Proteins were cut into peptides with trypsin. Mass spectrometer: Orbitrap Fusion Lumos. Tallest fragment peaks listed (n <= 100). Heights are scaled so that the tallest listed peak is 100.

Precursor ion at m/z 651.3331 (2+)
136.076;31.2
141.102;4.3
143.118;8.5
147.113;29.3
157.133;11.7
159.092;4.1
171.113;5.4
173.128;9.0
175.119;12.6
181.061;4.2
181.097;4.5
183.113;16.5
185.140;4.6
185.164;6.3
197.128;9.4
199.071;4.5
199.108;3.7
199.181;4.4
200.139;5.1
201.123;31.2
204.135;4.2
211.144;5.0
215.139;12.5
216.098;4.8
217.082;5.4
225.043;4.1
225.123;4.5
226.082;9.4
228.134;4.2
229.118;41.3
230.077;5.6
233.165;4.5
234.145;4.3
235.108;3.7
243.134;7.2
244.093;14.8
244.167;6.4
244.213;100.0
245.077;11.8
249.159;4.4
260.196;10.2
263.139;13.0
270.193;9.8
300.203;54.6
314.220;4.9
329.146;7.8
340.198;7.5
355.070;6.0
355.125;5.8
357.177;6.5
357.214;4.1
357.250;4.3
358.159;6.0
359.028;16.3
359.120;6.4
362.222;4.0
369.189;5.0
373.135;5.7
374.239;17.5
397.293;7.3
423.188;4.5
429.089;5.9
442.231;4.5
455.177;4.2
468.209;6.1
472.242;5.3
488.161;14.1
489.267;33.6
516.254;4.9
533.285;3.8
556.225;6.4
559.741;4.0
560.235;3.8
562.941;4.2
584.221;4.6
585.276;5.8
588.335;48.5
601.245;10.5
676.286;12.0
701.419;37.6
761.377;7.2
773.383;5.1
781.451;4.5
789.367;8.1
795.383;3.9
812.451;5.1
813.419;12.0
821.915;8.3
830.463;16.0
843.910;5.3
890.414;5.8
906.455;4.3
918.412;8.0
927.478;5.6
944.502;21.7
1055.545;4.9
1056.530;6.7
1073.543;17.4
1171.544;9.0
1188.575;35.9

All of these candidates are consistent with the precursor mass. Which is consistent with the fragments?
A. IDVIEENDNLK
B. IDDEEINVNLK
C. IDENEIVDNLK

Best fit: C
In terms of matched b and y ions, the counts are 7 for A, 6 for B and 13 for C.

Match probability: 0.99
Matched peaks: 147.113 is y(1), 260.196 is y(2), 374.239 is y(3), 489.267 is y(4), 588.335 is y(5), 701.419 is y(6), 830.463 is y(7), 944.502 is y(8), 1073.543 is y(9), 1188.575 is y(10), 229.118 is b(2), 358.159 is b(3), 601.245 is b(5), 357.214 is y(3)-NH3, 472.242 is y(4)-NH3, 812.451 is y(7)-H2O, 927.478 is y(8)-NH3, 1055.545 is y(9)-H2O, 1056.530 is y(9)-NH3, 1171.544 is y(10)-NH3, 455.177 is b(4)-NH3, 584.221 is b(5)-NH3, 795.383 is b(7)-H2O, 201.123 is a(2), 329.146 is int. VDN, 355.125 is int. ENE-H2O, 357.177 is int. NEI, 359.120 is int. DEN, 373.135 is int. ENE, 442.231 is int. IVDN, 488.161 is int. DENE